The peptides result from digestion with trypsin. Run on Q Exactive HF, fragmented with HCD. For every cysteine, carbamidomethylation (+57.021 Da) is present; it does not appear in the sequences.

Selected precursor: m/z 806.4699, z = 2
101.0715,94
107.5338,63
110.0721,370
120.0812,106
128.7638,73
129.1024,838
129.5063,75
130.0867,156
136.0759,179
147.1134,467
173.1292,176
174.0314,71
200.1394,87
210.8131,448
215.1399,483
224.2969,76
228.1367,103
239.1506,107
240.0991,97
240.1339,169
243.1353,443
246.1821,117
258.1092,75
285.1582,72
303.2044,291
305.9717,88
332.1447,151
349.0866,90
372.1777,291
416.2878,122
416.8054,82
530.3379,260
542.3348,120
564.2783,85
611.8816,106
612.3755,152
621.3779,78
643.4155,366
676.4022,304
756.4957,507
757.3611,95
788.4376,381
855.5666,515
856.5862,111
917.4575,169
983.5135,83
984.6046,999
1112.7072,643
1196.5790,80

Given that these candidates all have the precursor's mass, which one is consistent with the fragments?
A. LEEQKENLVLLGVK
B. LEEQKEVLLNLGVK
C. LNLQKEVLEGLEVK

The peptide is LEEQKEVLLNLGVK (B). Matches among the b and y ions: 10 for A, 12 for B and 3 for C.

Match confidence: secure
Fragment assignments:
  101.0715 imm Q
  129.1024 y1-H2O+
  130.0867 y1-NH3+
  147.1134 y1+
  200.1394 int LN-CO
  215.1399 a2+
  228.1367 int LN
  240.0991 int EQ-H2O
  243.1353 b2+
  246.1821 y2+
  258.1092 int EQ
  285.1582 int NLG
  303.2044 y3+
  372.1777 b3+
  416.2878 y4+
  530.3379 y5+
  611.8816 y11-H2O++
  612.3755 y11-NH3++
  643.4155 y6+
  676.4022 y12-H2O++
  756.4957 y7+
  855.5666 y8+
  984.6046 y9+
  1112.7072 y10+